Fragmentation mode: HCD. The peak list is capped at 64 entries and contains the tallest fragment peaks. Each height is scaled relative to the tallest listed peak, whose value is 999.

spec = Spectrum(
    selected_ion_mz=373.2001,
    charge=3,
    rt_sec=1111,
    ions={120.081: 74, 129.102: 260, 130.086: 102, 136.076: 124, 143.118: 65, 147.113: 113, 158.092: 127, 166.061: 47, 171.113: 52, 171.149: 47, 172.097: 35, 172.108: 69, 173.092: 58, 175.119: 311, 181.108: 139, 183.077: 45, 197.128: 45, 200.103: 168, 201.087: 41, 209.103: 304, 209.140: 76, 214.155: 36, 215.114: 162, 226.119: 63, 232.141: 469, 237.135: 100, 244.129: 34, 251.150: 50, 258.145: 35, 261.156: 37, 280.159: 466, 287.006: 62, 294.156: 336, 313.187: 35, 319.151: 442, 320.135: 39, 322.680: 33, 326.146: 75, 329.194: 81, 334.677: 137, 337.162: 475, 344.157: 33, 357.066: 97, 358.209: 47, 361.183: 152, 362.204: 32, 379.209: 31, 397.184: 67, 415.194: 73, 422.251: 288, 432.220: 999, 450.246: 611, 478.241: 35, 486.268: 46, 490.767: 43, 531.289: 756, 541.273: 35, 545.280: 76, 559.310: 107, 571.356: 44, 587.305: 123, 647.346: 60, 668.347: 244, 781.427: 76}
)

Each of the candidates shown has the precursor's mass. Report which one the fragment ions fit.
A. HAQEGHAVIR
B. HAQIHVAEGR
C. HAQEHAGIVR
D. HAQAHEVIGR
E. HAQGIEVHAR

Candidate B, HAQIHVAEGR.

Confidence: very strong, 99%
Annotation: 143.118 -> internal VA-28, 158.092 -> y1-17, 171.113 -> internal VA, 172.108 -> internal AQ-28, 173.092 -> internal AE-28, 175.119 -> y1, 181.108 -> a2, 183.077 -> internal AE-18, 200.103 -> internal AQ, 201.087 -> internal AE, 209.103 -> b2, 209.140 -> internal HV-28, 215.114 -> y2-17, 232.141 -> y2, 237.135 -> internal HV, 251.150 -> internal IH, 294.156 -> b5^2+, 313.187 -> internal AQI, 319.151 -> b3-18, 320.135 -> b3-17, 334.677 -> y6^2+, 337.162 -> b3, 344.157 -> y3-17, 361.183 -> y3, 379.209 -> b7^2+, 415.194 -> y4-17, 422.251 -> a4, 432.220 -> y4, 450.246 -> b4, 490.767 -> y9^2+, 531.289 -> y5, 559.310 -> a5, 587.305 -> b5, 668.347 -> y6, 781.427 -> y7